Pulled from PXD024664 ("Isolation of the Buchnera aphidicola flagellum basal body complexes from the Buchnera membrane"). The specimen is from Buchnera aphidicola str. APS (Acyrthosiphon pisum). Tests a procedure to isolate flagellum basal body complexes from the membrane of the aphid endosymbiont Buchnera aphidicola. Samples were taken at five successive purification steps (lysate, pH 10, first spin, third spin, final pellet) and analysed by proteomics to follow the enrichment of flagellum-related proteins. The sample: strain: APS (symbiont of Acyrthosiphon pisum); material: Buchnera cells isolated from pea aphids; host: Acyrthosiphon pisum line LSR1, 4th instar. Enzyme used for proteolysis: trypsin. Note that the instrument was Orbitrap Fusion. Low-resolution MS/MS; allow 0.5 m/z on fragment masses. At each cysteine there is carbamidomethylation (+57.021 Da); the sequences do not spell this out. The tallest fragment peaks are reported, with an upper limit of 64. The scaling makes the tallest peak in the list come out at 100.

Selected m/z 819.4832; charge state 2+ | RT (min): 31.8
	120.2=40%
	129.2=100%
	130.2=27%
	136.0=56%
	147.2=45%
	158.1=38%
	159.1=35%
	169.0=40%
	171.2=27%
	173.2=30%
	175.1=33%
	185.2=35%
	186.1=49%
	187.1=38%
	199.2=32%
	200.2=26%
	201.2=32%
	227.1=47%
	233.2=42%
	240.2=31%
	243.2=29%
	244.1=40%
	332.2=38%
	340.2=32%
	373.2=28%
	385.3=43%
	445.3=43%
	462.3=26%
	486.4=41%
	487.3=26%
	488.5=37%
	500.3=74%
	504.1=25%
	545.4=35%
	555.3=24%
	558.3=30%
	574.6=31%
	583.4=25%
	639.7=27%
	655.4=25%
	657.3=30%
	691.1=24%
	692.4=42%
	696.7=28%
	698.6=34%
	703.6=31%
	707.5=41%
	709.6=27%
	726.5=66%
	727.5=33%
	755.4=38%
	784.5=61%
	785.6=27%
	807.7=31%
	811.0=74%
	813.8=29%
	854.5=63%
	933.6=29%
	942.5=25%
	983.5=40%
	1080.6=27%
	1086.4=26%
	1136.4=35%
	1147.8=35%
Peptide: RIDDLIKPEILGQK - 99%
Modifications: none; Monoisotopic mass: 1636.9512 Da; Precursor mass error: +0.4 ppm; Matched intensity: 29%; From protein: Metalloprotease PmbA homolog (pmbA, P57191); Residues: 208-221; Measured neutral mass: 1636.952 Da
Peak assignments: 129.2 a1, 500.3 b4, 726.5 b6, 854.5 b7, 784.5 y7, 147.2 y1, 385.3 b3, 445.3 y4, 332.2 y3, 727.5 b6 isotope, 558.3 y5, 933.6 b8-H2O, 785.6 y7 isotope, 1080.6 b9